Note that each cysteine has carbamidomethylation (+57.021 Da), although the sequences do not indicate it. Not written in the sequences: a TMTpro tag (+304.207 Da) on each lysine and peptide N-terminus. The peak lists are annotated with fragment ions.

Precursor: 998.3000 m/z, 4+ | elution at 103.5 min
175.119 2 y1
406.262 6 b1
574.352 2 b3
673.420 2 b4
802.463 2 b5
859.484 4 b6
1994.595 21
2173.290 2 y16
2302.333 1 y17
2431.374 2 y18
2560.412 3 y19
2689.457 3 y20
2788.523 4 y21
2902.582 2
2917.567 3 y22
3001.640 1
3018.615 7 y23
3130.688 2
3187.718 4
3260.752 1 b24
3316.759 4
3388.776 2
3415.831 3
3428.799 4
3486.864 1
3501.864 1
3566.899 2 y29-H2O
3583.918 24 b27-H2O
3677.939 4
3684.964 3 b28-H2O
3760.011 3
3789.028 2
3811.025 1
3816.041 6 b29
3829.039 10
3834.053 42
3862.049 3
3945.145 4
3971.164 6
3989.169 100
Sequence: TPAVEGLTEVEEEELRAELAKVEEEIVTLR (0.99)
Modified residues: only the fixed ones
Theoretical neutral mass: 3989.1706 Da
Precursor mass error: +0.1 ppm
Matched intensity: 26%
Backbone bonds with an ion: 15 of 29
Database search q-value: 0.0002
From protein: Tumor protein D54 (Tpd52l2, Q6PCT3)
Residues: 35-64
Species: Rattus norvegicus
Measured neutral mass: 3989.171 Da
Residues whose order the peaks leave open: P2-A3, L15-E24, E25-L29

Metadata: Sample: Rattus norvegicus. Sample details: material: hippocampus; time: young adult (8 weeks old at start); tmt mix: ethanol gavage and water gavage rats; fraction: 13. Cleaved with trypsin. Acquisition was done on Q Exactive HF.